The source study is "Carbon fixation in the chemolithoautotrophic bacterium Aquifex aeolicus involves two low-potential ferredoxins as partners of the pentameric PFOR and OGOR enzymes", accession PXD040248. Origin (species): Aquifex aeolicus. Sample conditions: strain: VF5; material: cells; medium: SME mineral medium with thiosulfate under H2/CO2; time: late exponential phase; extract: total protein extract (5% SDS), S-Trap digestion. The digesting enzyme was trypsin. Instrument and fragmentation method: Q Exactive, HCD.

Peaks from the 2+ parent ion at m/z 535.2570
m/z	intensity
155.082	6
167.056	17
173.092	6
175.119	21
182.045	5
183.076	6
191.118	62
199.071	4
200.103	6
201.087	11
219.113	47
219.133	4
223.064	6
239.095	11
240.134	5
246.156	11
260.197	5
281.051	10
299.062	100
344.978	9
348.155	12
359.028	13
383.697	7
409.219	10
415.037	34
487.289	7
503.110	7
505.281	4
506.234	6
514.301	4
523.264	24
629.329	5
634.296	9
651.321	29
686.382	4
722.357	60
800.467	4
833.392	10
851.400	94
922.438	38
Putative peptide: FAEAQNYAR
Probability correct: 99%
Chemical formula: C47H68N14O15 | Theoretical neutral mass: 1068.4989 Da | Precursor mass error: +0.6 ppm | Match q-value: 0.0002 | Order taken from the database: none
Explained peaks:
y1 175.119
y2 246.156
y3 409.219
y4 523.264
y5 651.321
y6 722.357
y7 851.400
y8 922.438
b2 219.113
b3 348.155
y4-17 506.234
y5-17 634.296
y7-18 833.392
a2 191.118
internal AE-28 173.092
internal AE-18 183.076
internal AQ 200.103
internal AE 201.087